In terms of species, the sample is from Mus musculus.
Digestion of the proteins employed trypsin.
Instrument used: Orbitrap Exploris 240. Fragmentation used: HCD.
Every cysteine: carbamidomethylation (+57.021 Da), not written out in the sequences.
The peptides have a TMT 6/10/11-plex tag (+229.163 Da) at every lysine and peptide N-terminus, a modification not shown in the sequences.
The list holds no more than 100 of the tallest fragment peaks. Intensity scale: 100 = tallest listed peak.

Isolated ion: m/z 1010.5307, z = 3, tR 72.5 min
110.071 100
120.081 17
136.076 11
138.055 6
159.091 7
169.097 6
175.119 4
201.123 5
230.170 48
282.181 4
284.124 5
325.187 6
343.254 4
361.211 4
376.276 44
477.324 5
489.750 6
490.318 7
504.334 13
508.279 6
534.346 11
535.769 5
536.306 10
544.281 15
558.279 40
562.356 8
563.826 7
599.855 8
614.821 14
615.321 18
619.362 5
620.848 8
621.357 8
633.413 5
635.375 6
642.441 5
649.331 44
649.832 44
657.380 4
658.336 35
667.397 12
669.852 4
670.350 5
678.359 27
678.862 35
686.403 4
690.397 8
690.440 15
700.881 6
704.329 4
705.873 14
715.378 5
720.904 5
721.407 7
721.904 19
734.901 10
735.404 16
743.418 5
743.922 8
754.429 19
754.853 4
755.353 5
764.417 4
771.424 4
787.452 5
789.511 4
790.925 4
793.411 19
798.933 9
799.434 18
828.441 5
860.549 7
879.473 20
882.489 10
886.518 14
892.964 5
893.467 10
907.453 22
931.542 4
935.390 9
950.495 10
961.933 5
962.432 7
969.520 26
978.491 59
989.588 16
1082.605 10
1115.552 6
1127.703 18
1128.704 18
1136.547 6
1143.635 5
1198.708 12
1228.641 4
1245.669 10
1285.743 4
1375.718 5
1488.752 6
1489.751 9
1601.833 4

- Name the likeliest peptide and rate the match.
  MFLGDNAHLSIINEYLSQSYQK
Est. probability: 0.99

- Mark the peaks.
  376.276 → y1
504.334 → y2
667.397 → y3
754.429 → y4
882.489 → y5
969.520 → y6
1082.605 → y7
1245.669 → y8
1488.752 → y10
1601.833 → y11
361.211 → b1
508.279 → b2
621.357 → b3
793.411 → b5
907.453 → b6
978.491 → b7
1115.552 → b8
558.279 → b8 2+
1228.641 → b9
614.821 → b9 2+
658.336 → b10 2+
771.424 → b12 2+
828.441 → b13 2+
892.964 → b14 2+
649.331 → b10-H2O 2+
705.873 → b11-H2O 2+
950.495 → a7
201.123 → int LS
110.071 → H immonium
120.081 → F immonium
136.076 → Y immonium
230.170 → intact tag
615.321 → b9 2+ 13C
649.832 → b10-H2O 2+ 13C
893.467 → b14 2+ 13C
1489.751 → y10 13C

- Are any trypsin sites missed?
  It has none.

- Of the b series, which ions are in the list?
  b1, b2, b3, b5, b6, b7, b8, b9, b10, b12, b13 and b14.

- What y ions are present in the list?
  y1, y2, y3, y4, y5, y6, y7, y8, y10 and y11.

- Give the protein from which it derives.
  Ras GTPase-activating-like protein IQGAP1 (Iqgap1, Q9JKF1), residues 1240 to 1261.